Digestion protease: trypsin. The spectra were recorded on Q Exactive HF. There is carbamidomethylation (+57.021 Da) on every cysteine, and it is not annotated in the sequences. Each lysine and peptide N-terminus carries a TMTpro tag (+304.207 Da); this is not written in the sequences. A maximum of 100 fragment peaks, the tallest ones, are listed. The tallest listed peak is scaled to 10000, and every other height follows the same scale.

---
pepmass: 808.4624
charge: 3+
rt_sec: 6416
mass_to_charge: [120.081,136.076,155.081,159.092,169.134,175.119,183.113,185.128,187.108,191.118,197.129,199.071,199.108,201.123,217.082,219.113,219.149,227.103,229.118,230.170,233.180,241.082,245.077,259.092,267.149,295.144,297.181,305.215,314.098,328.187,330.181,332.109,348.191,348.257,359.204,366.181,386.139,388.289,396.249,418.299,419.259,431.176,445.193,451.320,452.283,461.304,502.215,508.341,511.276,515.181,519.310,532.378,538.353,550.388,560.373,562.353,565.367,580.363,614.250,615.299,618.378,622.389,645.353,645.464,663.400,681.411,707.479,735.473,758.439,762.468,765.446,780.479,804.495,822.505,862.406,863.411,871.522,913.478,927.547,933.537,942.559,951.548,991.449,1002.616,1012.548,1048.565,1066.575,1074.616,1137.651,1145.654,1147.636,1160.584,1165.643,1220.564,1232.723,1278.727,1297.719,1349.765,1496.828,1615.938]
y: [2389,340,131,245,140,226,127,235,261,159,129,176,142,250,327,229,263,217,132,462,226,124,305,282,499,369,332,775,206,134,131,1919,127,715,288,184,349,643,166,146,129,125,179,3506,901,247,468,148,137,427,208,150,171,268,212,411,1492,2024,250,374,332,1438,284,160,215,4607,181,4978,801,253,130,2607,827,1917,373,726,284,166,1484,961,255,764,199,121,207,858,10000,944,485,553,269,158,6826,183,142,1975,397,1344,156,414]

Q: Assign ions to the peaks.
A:
120.081 immonium F
183.113 internal-LS-H2O
185.128 internal-IA
191.118 internal-AF-CO
199.071 internal-SE-H2O
201.123 internal-LS
217.082 internal-SE
219.113 internal-AF
245.077 internal-ED
267.149 internal-FF-CO
295.144 internal-FF
305.215 whole tag
314.098 internal-SED-H2O
328.187 internal-DVI
330.181 internal-FVT-H2O
332.109 internal-SED
348.191 internal-FVT
366.181 internal-AFF
431.176 internal-SEDV
445.193 internal-LSED
451.320 y1
452.283 b1
562.353 y2-H2O
565.367 b2
580.363 y2
622.389 b3
663.400 y3-H2O
681.411 y3
707.479 a4
735.473 b4
762.468 y4-H2O
780.479 y4
804.495 b5-H2O
822.505 b5
927.547 y5
933.537 b6-H2O
951.548 b6
1048.565 b7-H2O
1066.575 b7
1074.616 y6
1137.651 a8
1145.654 y7
1147.636 b8-H2O
1165.643 b8
1278.727 b9
1349.765 b10
1496.828 b11

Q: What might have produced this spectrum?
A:
1) FIGLSEDVIAFFVTEK | very high

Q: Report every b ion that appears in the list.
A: b1, b2, b3, b4, b5, b6, b7, b8, b9, b10 and b11.

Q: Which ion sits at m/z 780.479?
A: m/z 780.479 is y4: the last 4 residues (VTEK), charge 1+.

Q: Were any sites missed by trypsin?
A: Missed sites: 0.